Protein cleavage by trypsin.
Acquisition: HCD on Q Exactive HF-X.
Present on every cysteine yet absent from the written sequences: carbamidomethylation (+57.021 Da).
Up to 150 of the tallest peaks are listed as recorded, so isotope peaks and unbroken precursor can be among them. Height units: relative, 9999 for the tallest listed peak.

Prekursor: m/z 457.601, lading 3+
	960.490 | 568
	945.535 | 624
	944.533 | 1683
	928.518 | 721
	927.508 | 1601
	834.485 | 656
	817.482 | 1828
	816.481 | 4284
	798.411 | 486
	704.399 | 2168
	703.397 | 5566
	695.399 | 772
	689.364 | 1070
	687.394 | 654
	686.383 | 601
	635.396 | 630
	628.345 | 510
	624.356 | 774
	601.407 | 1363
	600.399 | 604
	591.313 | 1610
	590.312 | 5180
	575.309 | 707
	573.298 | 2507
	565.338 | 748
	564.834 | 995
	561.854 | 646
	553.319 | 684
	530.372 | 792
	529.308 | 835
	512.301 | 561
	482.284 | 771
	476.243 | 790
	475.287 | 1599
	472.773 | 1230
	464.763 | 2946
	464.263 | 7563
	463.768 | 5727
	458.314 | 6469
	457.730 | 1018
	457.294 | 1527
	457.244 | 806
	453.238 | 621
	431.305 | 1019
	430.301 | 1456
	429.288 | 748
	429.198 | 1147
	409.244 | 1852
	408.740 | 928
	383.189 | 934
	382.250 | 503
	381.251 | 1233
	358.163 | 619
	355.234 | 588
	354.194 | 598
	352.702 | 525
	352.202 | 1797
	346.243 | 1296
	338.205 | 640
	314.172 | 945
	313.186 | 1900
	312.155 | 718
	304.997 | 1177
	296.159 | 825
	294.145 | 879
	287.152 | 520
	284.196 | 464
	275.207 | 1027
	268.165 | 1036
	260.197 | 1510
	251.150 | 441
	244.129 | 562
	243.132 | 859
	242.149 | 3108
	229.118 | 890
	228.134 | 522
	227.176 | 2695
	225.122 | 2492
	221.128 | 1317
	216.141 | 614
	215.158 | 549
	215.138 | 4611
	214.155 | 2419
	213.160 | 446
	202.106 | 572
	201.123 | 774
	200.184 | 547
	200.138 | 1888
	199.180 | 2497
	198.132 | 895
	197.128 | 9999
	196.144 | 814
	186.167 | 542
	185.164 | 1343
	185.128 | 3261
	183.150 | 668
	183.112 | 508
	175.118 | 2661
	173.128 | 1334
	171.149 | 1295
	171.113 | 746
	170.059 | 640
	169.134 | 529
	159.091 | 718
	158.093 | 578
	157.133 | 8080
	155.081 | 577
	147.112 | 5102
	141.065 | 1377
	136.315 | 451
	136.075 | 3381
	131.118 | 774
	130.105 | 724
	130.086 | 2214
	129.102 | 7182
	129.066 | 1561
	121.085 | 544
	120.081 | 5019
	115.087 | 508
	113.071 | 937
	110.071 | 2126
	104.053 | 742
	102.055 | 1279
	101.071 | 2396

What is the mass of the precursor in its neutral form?
The expression (m/z − 1.00728) × 3 evaluates to 1369.781 Da.

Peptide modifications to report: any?
No, nothing to report.

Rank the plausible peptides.
ELAIQILDEAKK
Reliability: very high, 99%

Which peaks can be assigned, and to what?
101.071 [immonium Q], 102.055 [a1], 129.102 [y1-H2O], 130.086 [y1-NH3], 130.105 [y1-H2O iso1], 147.112 [y1], 215.138 [a2], 216.141 [a2 iso1], 225.122 [b2-H2O], 243.132 [b2], 275.207 [y2], 296.159 [b3-H2O], 313.186 [internal AIQ], 314.172 [b3], 346.243 [y3], 352.202 [y6^2], 352.702 [y6^2 iso1], 355.234 [internal IQI], 358.163 [internal LDE], 408.740 [y7^2], 409.244 [b4-H2O], 429.198 [internal LDEA], 463.768 [y8-H2O^2], 464.263 [y8-NH3^2], 464.763 [y8-NH3^2 iso1], 472.773 [y8^2], 475.287 [y4], 564.834 [y10^2], 565.338 [y10^2 iso1], 590.312 [y5], 591.313 [y5 iso1], 703.397 [y6], 704.399 [y6 iso1], 816.481 [y7], 817.482 [y7 iso1], 927.508 [y8-NH3], 928.518 [y8-NH3 iso1], 944.533 [y8], 945.535 [y8 iso1]

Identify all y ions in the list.
y1, y2, y3, y4, y5, y6, y7, y8 and y10.

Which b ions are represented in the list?
b2 and b3.

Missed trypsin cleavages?
1 missed: after K11.

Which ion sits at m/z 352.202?
The ion at m/z 352.202 is y6^2, corresponding to the last 6 residues (LDEAKK), charge 2+.